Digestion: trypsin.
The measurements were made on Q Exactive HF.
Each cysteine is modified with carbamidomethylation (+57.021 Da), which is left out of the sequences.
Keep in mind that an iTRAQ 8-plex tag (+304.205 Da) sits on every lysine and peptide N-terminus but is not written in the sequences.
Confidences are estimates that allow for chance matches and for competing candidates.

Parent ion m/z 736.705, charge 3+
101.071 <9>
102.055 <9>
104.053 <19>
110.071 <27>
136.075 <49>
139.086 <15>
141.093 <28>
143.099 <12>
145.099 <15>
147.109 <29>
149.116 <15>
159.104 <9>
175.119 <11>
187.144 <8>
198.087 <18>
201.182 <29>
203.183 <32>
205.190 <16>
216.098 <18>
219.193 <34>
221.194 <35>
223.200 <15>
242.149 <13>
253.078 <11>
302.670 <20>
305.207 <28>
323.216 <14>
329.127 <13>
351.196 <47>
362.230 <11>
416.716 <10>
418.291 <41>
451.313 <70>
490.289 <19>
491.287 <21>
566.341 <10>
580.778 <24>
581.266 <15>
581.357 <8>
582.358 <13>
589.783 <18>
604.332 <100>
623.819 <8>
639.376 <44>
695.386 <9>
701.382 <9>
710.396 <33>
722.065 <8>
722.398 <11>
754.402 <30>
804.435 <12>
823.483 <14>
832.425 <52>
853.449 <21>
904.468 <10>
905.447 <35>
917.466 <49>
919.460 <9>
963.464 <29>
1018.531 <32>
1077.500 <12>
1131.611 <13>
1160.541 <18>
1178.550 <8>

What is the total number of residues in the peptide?
It has 14 residues.

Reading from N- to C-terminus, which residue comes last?
Lysine, symbol K.

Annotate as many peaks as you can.
mz,ion
451.31,y1
582.36,y2
639.38,y3
754.40,y4
917.47,y5
362.23,b1
490.29,b2
604.33,b3
701.38,b4
832.43,b5
963.46,b6
1077.50,b7
1178.55,b8
1160.54,b8-H2O
101.07,imm(Q)
104.05,imm(M)
136.08,imm(Y)

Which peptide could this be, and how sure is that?
- GQNPMMNTIYN[Deamidated]GMK - 99%

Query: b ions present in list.
b1, b2, b3, b4, b5, b6, b7 and b8.